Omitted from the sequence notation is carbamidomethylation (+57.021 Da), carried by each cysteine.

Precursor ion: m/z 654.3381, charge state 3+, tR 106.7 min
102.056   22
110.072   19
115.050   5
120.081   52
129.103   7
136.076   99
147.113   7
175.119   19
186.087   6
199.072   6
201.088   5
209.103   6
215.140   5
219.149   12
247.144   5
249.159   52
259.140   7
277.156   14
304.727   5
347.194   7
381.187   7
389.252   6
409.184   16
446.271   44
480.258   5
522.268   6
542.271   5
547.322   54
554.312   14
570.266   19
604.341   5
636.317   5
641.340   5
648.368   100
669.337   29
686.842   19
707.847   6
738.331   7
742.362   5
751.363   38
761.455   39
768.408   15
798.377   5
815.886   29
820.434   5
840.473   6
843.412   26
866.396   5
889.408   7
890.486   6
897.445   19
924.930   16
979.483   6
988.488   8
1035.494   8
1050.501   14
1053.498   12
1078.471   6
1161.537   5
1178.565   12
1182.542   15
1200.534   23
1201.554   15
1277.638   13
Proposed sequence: VFADHVVESSEITTGITR
Confidence: confident
Other candidates: n/a
PTMs: none
Calculated mass: 1959.9902 Da
Precursor mass error: +1.2 ppm
Explained intensity: 51%
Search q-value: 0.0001
Residues the ladder does not order: V1-F2, A3-H5
Peak annotations: 648.37 [y(6)], 547.32 [y(5)], 120.08 [immonium F], 446.27 [y(4)], 761.46 [y(7)], 669.34 [b(6)], 843.41 [b(16) 2+], 102.06 [immonium E], 110.07 [immonium H], 570.27 [b(5)], 175.12 [y(1)], 897.45 [b(8)], 1182.54 [b(11)-H2O], 768.41 [b(7)], 1053.50 [b(10)-H2O], 219.15 [a(2)], 259.14 [y(2)-NH3], 707.85 [b(13) 2+], 389.25 [y(3)], 890.49 [y(8)], 215.14 [internal-IT], 542.27 [a(5)], 641.34 [a(6)], 480.26 [y(9)-H2O 2+], 247.14 [b(2)]
Looks chimeric with: YLAEAHVQALQFDEAEK (3+), giving 147.11 [y(1)], 277.16 [b(2)], 347.19 [y(3)], 738.33 [y(6)], 1178.57 [y(10)], 1277.64 [y(11)]

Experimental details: Cleavage enzyme: trypsin. The spectra were recorded on Q Exactive.